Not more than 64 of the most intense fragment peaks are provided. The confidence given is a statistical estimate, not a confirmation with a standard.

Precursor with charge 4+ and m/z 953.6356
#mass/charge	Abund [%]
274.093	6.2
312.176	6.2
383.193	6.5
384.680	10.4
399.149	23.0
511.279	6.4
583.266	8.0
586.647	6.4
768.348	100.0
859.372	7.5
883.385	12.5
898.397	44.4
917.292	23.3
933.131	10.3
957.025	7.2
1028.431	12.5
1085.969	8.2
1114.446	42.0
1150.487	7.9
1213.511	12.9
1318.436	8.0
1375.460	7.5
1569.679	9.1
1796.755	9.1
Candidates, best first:
1. GWHC(+57.02)EC(+57.02)SPGSC(+57.02)GPGLDC(+57.02)VPEGDALVC(+57.02)ADPC(+57.02)QAHR: highly likely, 90%
Modifications: carbamidomethylation on C4, carbamidomethylation on C6, carbamidomethylation on C11, carbamidomethylation on C17, carbamidomethylation on C26 and carbamidomethylation on C30; Elemental formula: C153H231N49O54S6; Precursor error: -0.7 ppm; Matched intensity: 81%; Bond coverage: 11 of 33; Protein match: Uromodulin (UMOD, P07911); Species: Homo sapiens; Observed mass: 3810.513 Da; Residues whose order the peaks leave open: G1-S7, P8-C11, P13-V18, P19-E20, G21-L24, C26-A27, P29-C30, Q31-A32, H33-R34
Peak identities:
- 312.176: y2+
- 383.193: int. PGLD
- 384.680: y6++
- 399.149: int. PEGD
- 511.279: y4+
- 583.266: int. PEGDAL
- 768.348: y6+
- 883.385: y7+
- 898.397: y16++
- 917.292: b7+
- 1114.446: y9+
- 1213.511: y10+
- 1318.436: b11+
- 1375.460: b12+
- 1569.679: y14+

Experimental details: Organism: Homo sapiens. Recorded for this sample: material: urine; method: MStern blot, Q Exactive, 75 min gradient, DDA. MS2 fragmentation method: HCD.